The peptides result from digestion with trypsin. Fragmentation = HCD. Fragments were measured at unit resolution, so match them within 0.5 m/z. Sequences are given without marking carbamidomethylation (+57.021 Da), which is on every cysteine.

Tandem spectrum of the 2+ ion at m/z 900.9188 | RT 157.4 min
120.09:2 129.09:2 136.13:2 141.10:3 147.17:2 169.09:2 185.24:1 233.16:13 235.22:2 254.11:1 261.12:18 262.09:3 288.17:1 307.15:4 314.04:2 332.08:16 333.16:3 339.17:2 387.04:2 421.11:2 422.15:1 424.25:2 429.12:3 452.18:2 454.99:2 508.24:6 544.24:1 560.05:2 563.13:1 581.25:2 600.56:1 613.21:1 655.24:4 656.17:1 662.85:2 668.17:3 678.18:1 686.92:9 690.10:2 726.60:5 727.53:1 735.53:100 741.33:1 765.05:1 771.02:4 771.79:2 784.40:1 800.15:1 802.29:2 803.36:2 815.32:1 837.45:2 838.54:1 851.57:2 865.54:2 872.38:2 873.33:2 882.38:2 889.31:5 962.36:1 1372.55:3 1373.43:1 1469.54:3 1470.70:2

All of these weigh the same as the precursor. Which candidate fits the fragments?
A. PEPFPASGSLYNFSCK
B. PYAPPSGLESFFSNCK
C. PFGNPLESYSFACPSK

B, which is PYAPPSGLESFFSNCK. Matched b and y ions stand at 4 for A, 16 for B and 2 for C.

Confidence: 0.99
Annotated peaks:
| m/z | ion |
|---|---|
| 307.15 | y2 +CK |
| 421.11 | y3 +N |
| 655.24 | y5 +FS |
| 802.29 | y6 +F |
| 889.31 | y7 +S |
| 1372.55 | y12 |
| 686.92 | y12++ |
| 1469.54 | y13 +P |
| 735.53 | y13++ |
| 771.02 | y14++ +A |
| 261.12 | b2 +PY |
| 332.08 | b3 +A |
| 429.12 | b4 +P |
| 129.09 | y1-H2O |
| 233.16 | a2 |
| 656.17 | y5 13C |
| 1373.43 | y12 13C |
| 1470.70 | y13 13C |